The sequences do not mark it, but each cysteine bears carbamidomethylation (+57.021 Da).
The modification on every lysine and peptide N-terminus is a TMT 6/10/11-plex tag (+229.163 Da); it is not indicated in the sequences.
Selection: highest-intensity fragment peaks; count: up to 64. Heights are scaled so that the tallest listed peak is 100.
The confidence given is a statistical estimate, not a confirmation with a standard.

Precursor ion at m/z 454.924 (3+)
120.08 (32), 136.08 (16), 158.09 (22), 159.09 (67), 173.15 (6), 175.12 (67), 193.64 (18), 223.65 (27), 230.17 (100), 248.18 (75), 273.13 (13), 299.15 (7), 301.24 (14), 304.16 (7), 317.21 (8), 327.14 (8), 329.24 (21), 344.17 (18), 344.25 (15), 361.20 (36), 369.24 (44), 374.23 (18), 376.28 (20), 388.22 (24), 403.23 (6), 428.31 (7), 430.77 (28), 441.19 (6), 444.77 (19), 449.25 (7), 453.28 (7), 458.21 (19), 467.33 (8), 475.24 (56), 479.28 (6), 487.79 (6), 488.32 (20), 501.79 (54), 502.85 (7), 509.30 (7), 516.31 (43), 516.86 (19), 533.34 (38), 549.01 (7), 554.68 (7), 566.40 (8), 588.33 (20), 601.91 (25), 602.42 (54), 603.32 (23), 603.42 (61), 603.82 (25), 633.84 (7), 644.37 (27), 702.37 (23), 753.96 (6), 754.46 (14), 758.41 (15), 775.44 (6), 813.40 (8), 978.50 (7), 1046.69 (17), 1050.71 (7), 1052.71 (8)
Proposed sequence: RFQNLNWR, 0.99
Mods: only the fixed ones; Elemental formula: C59[13C]4H96N19[15N]O14; Theoretical neutral mass: 1361.7519 Da; Bond coverage: 7 of 7; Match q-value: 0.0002; Protein: Opioid growth factor receptor (OGFR, Q9NZT2); Residues: 199-206; Protein's organism: Homo sapiens; Measured neutral mass: 1361.750 Da; Order taken from the database: none
Assigned peaks: 120.08 -> immonium F, 158.09 -> y1-NH3, 159.09 -> immonium W, 175.12 -> y1, 193.64 -> b1 2+, 230.17 -> cleaved tag, 344.17 -> y2-NH3, 361.20 -> y2, 388.22 -> b4 2+, 444.77 -> b5 2+, 449.25 -> p-NH3 3+, 458.21 -> y3-NH3, 475.24 -> y3, 501.79 -> b6 2+, 516.31 -> b2-NH3, 533.34 -> b2, 588.33 -> y4, 644.37 -> b3-NH3, 702.37 -> y5, 758.41 -> b4-NH3, 775.44 -> b4, 813.40 -> y6-NH3

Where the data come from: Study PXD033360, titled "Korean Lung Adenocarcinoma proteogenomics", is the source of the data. The biological source of the sample is Homo sapiens. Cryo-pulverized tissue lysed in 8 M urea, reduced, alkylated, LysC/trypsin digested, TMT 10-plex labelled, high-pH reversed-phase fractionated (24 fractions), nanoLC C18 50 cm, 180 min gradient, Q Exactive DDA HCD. Peptides were generated by digestion with trypsin. Instrument: Q Exactive (fragmentation by HCD).